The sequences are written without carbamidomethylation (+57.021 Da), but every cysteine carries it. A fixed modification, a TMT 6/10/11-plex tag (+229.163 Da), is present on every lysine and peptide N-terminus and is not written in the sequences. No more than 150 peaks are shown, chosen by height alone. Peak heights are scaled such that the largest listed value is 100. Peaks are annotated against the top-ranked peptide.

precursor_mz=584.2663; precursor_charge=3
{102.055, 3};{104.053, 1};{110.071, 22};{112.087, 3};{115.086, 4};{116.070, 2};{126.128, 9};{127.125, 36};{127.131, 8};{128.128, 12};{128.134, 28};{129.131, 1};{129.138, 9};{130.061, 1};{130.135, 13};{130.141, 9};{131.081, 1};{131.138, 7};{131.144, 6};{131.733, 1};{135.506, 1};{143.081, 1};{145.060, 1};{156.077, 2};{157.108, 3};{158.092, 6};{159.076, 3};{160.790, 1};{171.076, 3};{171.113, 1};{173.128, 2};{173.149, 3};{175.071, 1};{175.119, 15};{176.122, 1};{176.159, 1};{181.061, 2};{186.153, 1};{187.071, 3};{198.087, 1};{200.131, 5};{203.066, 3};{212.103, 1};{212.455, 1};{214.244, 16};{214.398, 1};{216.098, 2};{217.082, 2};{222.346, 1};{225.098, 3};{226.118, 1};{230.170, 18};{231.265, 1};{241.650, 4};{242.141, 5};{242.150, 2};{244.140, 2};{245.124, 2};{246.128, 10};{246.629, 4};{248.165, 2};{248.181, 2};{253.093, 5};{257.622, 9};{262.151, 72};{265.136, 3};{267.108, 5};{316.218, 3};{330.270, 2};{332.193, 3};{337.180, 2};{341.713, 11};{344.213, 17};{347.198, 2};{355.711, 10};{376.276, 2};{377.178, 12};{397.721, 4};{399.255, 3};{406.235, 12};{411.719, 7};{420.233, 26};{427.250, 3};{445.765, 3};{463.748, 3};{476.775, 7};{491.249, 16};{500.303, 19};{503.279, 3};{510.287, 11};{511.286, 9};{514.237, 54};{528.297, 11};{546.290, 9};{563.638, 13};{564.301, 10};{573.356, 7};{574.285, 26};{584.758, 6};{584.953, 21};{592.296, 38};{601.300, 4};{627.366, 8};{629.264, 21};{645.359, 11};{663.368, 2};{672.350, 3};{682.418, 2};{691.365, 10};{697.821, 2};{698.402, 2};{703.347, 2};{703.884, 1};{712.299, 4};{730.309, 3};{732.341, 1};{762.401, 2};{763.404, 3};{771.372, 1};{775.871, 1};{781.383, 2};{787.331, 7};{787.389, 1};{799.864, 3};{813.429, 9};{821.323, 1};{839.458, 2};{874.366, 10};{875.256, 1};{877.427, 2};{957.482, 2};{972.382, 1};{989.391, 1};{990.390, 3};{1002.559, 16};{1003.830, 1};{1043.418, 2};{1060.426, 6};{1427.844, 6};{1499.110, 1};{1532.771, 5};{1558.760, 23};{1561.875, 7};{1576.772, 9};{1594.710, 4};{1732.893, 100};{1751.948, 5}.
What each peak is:
175.119,y(1) +R
262.151,y(2) +S
377.178,y(3) +D
514.237,y(4) +H
257.622,y(4) 2+
629.264,y(5) +N(deam)
730.309,y(6) +T
787.331,y(7) +G
874.366,y(8) +S
989.391,y(9) +D
1060.426,y(10) +A
344.213,b(1) +N
491.249,b(2) +M(ox)
592.296,b(3) +T
691.365,b(4) +V
762.401,b(5) +A
877.427,b(6) +D
157.108,y(1)-H2O
158.092,y(1)-NH3
244.140,y(2)-H2O
245.124,y(2)-NH3
712.299,y(6)-H2O
427.250,b(2)-CH4SO
528.297,b(3)-CH4SO
574.285,b(3)-H2O
627.366,b(4)-CH4SO
698.402,b(5)-CH4SO
813.429,b(6)-CH4SO
957.482,b(8)-CH4SO
316.218,a(1)
564.301,a(3)
663.368,a(4)
131.081,int(GT-CO)
145.060,int(SG)
159.076,int(GT)
171.113,int(VA)
175.071,int(DS-CO)
187.071,int(AD)
203.066,int(DS)
217.082,int(TN(deam))
225.098,int(N(deam)H-CO)
253.093,int(N(deam)H)
104.053,immonium M
110.071,immonium H
112.087,immonium R-NH3
230.170,cleaved tag
126.128,tag reporter
127.125,tag reporter
127.131,tag reporter
128.128,tag reporter
128.134,tag reporter
129.131,tag reporter
129.138,tag reporter
130.135,tag reporter
130.141,tag reporter
131.138,tag reporter
131.144,tag reporter
176.122,y(1) isotope
Interpretation: NM(ox)TVADSGTN(deam)HDSR - very strong, 99%
Modifications: oxidation on M2 and deamidation on N10; Molecular formula: C65[13C]4H112N21[15N]O29S; Monoisotopic mass: 1749.7791 Da; Mass error: -1.1 ppm; Intensity explained: 54%; From protein: Periplakin (PPL, O60437); Location: 1598-1611; Taxon: Homo sapiens; Precursor neutral mass: 1749.777 Da

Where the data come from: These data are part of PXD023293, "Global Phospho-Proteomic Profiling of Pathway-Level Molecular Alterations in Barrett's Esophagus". The sample originates from Homo sapiens. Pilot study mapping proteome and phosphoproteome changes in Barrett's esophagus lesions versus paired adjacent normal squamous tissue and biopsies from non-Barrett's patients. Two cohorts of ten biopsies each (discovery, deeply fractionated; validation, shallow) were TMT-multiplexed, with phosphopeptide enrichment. Experimental condition: material: esophageal biopsy; multiplexed: Barrett's esophagus, paired adjacent normal and non-Barrett's control biopsies. The peptides result from digestion with trypsin. Acquisition instrument: Q Exactive HF-X. Fragment peaks have been charge-reduced to 1+ wherever their charge could be determined.